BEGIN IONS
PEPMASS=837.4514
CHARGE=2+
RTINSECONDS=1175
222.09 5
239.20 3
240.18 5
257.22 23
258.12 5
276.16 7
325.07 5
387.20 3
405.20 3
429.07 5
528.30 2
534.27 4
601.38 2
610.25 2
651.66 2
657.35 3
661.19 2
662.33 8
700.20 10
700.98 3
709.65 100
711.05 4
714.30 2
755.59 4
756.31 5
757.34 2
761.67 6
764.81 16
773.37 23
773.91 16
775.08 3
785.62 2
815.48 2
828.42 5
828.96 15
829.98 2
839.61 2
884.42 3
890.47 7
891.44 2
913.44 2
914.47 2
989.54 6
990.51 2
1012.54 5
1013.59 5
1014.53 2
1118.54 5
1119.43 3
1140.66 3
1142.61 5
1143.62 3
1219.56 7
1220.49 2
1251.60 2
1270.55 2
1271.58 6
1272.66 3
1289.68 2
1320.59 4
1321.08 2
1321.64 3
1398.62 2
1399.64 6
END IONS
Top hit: KKPTTEVEVKEEEK - secure, 99%
Formula: C72H124N18O27
Theoretical neutral mass: 1672.8883 Da
Explained intensity: 62%
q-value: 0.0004
Protein's organism: Arabidopsis thaliana
Observed mass: 1672.888 Da
Order not shown by the fragments: E13-K14
Fragment annotation: y2 (276.16), y3 (405.20), y4 (534.27), y5 (662.33), y7 (890.47), y8 (989.54), y9 (1118.54), y10 (1219.56), y11 (1320.59), y12^2 (709.65), y13^2 (773.37), b2 (257.22), b8 (913.44), b9 (1012.54), b10 (1140.66), b12 (1398.62), y3-H2O (387.20), y12-H2O (1399.64), b2-H2O (239.20), b2-NH3 (240.18), a6 (657.35), b12^2 or y12-H2O^2 (700.20), precursor-H2O^2 (828.42), y7+i (891.44), y8+i (990.51), y9+i (1119.43), y10+i (1220.49)

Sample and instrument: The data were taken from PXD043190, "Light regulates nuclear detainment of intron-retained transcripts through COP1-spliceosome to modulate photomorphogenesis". The specimen is from Arabidopsis thaliana. Sample conditions: genotype: DCS6 overexpression (YFP tag); treatment: immunoprecipitation bait DCS6 (YFP tag). The sample was digested using trypsin. Spectra were acquired by HCD fragmentation; the instrument was Orbitrap Fusion. MS2 resolution: low (0.5 m/z tolerance).